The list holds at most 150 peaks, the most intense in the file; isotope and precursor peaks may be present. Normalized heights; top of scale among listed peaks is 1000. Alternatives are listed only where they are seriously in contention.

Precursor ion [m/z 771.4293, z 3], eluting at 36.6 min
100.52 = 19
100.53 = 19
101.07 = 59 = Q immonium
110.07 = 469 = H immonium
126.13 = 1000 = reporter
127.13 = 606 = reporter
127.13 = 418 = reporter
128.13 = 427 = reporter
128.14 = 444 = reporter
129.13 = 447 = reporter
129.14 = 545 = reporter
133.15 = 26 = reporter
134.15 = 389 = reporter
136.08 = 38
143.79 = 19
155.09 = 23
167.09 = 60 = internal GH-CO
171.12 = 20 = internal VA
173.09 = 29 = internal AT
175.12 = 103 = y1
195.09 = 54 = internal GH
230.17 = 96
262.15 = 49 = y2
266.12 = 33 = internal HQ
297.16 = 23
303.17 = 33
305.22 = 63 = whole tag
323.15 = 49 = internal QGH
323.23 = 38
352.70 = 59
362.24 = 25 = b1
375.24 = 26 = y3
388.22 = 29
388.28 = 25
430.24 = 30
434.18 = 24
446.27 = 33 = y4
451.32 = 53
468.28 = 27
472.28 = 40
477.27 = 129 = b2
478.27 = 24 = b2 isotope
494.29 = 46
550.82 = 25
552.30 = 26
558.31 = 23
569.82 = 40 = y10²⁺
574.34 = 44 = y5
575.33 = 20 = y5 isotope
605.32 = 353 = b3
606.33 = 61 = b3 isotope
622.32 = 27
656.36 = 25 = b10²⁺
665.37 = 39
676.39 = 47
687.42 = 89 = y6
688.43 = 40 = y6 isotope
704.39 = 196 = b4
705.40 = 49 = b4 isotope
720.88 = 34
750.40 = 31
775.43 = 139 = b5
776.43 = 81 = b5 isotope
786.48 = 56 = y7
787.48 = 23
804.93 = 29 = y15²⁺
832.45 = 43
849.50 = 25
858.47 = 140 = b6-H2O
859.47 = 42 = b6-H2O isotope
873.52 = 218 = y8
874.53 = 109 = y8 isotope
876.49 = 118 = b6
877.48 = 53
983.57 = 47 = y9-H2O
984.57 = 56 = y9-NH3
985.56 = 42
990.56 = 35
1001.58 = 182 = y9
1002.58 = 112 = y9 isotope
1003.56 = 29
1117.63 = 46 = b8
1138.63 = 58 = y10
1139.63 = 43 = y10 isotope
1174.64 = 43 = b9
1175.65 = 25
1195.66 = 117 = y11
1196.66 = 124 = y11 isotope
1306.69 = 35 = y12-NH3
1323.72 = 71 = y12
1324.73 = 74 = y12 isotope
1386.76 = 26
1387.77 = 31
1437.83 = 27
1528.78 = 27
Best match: [TMTpro]-GDQVATLQGHQSVIQALSR
Certainty: 99%
Modifications: a TMTpro tag on the N-terminus; Molecular formula: C92[13C]7H167N29[15N]2O32; Calculated mass: 2311.2569 Da; Precursor mass error: +4.0 ppm; Intensity explained: 87%; Bonds covered: 18 of 18; Order not fixed by the main ion series: none

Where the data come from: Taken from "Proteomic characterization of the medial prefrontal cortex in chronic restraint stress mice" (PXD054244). Sampled organism(s): Mus musculus. enzyme=trypsin. Instrument used: Orbitrap Fusion Lumos.